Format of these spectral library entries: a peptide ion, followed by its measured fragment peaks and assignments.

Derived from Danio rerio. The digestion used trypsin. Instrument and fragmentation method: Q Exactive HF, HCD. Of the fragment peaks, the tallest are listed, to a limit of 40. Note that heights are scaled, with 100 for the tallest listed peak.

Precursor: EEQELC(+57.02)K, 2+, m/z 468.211
- (110.072,31)
- (129.066,15)
- (129.103,61) y1-H2O
- (130.087,31) y1-NH3
- (133.043,22) imm C(cam)
- (147.113,55) y1
- (159.113,8)
- (167.082,16)
- (175.120,12)
- (185.165,14)
- (187.108,13)
- (195.077,41)
- (213.087,39)
- (231.098,28) a2
- (232.112,9)
- (240.098,14) internal-EQ-H2O
- (241.082,66) b2-H2O
- (252.109,15)
- (258.110,25) internal-EQ
- (274.122,10) internal-LC(+57.02)
- (290.116,9) y2-NH3
- (307.144,100) y2
- (330.163,29) y5-H2O++
- (354.169,9)
- (367.157,10)
- (369.141,42) b3-H2O
- (404.216,10)
- (420.229,52) y3
- (463.144,9)
- (498.185,16) b4-H2O
- (521.218,9)
- (531.264,24) y4-H2O
- (549.272,44) y4
- (596.276,10)
- (642.288,13)
- (658.269,14)
- (659.320,15) y5-H2O
- (660.305,62) y5-NH3
- (677.330,31) y5
- (724.362,24)
Chance of being right: 0.99

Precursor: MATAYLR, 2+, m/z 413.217
- (110.072,7)
- (112.088,6) imm R-NH3
- (115.087,6)
- (120.081,100)
- (120.091,6)
- (129.103,24)
- (130.069,14)
- (130.087,11)
- (136.076,23) imm Y
- (146.060,58)
- (147.113,29)
- (158.063,6)
- (158.093,11) y1-NH3
- (165.103,13)
- (175.089,44) a2
- (175.119,23) y1
- (187.109,9)
- (203.085,11) b2
- (213.810,22)
- (221.129,5)
- (230.132,26)
- (260.197,8)
- (271.178,6) y2-NH3
- (288.203,21) y2
- (313.152,6)
- (338.149,10)
- (362.204,11)
- (423.258,7)
- (451.266,11) y3
- (459.258,38)
- (522.306,12) y4
- (551.322,8)
- (606.326,9) y5-NH3
- (612.386,5)
- (623.355,46) y5
- (644.307,7)
- (662.352,17)
- (676.378,10) y6-H2O
- (679.375,10)
- (694.392,30) y6
Chance of being right: 0.99

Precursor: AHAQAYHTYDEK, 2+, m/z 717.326
- (110.072,13) imm H
- (129.103,15) y1-H2O
- (147.113,16) y1
- (166.061,9)
- (175.120,7)
- (181.109,20) a2
- (192.077,24)
- (209.104,100) b2
- (214.212,10)
- (214.236,15)
- (258.145,16) y2-H2O
- (276.157,20) y2
- (280.140,34) b3
- (359.242,11)
- (408.202,8) b4
- (507.744,7)
- (545.305,20)
- (554.248,7) y4
- (589.358,11)
- (617.362,10)
- (642.299,9) b6
- (653.365,6)
- (655.296,12) y5
- (664.844,9)
- (681.816,20) y11++
- (682.307,9)
- (695.339,12)
- (699.810,10)
- (700.321,14)
- (779.359,7) b7
- (792.351,13) y6
- (950.398,7)
- (955.414,13) y7
- (1026.451,16) y8
- (1136.498,7) y9-H2O
- (1137.491,11) y9-NH3
- (1154.510,11) y9
- (1158.503,8) b10
- (1207.530,8) y10-H2O
- (1225.553,51) y10
Chance of being right: 0.99

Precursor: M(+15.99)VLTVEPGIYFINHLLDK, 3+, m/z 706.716
- (110.072,29) imm H
- (120.081,40) imm F
- (127.087,8) internal-PG-CO
- (129.103,34) y1-H2O
- (130.087,14) y1-NH3
- (133.076,8)
- (136.076,43) imm Y
- (143.117,11)
- (147.113,20) y1
- (155.082,13) internal-PG
- (155.118,27)
- (159.092,15)
- (173.129,16) internal-TV-CO
- (175.119,11)
- (183.113,12) b2-CH4SO
- (197.130,11) internal-LT-H2O
- (201.124,23) internal-TV
- (215.139,15) internal-LT
- (219.117,100) a2
- (229.119,8) internal-VE
- (247.112,44) b2
- (262.139,12) y2
- (268.167,16) internal-PGI
- (296.198,28) b3-CH4SO
- (351.203,7)
- (360.195,31) b3
- (443.240,10) b4-H2O
- (581.815,12) y9++
- (625.365,18) y5
- (689.357,9) b6
- (715.397,55) y12++
- (739.414,19) y6
- (770.915,12) y13-H2O++
- (771.414,15) y13-NH3++
- (780.424,9)
- (852.501,20) y7
- (853.482,10)
- (999.562,27) y8
- (1162.632,38) y9
- (1429.787,42) y12
Chance of being right: 0.99